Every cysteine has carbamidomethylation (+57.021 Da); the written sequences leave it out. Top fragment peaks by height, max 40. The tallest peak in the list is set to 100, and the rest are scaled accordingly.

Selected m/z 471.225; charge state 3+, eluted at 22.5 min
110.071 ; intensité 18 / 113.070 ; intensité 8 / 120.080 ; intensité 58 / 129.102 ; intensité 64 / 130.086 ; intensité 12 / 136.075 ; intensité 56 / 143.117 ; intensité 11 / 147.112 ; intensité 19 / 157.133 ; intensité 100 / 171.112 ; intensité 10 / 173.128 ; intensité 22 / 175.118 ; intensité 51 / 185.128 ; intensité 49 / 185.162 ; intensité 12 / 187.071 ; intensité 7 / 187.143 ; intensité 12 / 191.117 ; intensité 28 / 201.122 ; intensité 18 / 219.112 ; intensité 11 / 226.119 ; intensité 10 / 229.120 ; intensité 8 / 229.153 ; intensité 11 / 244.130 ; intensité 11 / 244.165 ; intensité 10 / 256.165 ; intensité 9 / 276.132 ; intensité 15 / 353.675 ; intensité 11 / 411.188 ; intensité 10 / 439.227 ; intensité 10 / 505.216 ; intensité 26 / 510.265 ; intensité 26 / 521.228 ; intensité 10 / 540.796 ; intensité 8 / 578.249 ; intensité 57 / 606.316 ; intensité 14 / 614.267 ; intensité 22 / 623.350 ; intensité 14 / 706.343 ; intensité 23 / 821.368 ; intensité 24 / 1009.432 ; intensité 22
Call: ALAFGMDKGGSSDR (confidence 99%)
PTMs: none | Formula: C58H94N18O21S | Calculated monoisotopic mass: 1410.6562 Da | Explained intensity: 59% | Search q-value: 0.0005 | Termini: one end was not made by the enzyme | Order not shown by the fragments: A1-L2, G5-M6, G10-D13
Identified fragments:
ion	m/z
F immonium	120.08
a2	157.13
y1	175.12
b2	185.13
internal AF-28	191.12
internal AF	219.11
internal DK	244.13
b3	256.17
internal AFG	276.13
y7^2	353.68
y8^2	411.19
y10^2	505.22
y5	521.23
y6	578.25
y12^2	614.27
y7	706.34
y8	821.37
y10	1009.43

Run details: Sample conditions: organism: human gut metagenome; material: feces (ex vivo cultured gut microbiota). Peptides were produced with trypsin as the protease. Fragmentation was carried out by HCD, with Orbitrap Exploris 480 as the instrument.